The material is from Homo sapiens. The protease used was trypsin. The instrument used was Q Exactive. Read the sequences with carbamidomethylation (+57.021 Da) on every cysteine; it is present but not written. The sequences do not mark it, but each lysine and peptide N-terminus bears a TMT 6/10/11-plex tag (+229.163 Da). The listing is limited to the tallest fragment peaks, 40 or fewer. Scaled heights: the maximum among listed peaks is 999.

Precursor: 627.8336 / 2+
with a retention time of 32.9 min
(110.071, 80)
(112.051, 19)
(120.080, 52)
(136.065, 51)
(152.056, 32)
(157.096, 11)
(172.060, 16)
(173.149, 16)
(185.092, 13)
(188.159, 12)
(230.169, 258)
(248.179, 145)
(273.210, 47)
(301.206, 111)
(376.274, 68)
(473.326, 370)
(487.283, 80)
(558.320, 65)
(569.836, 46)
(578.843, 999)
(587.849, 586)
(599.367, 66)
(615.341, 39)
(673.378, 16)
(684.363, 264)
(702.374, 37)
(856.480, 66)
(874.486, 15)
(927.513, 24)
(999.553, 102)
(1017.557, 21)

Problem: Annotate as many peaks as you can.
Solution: y1 +K 376.274; y2 +P 473.326; b1 +A 301.206; b2 +W 487.283; b3 +A 558.320; b4 +G 615.341; y4-H3PO4 599.367; y6-H3PO4 856.480; b5-H3PO4 684.363; a1 273.210; parent-H3PO4++ 578.843; tag ion 230.169

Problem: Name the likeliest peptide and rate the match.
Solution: AWAGS(+79.97)PK - 99%

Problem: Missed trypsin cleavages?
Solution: Count: 0.

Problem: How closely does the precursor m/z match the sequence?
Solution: theoretical_mz=627.8360; error=-3.9 ppm.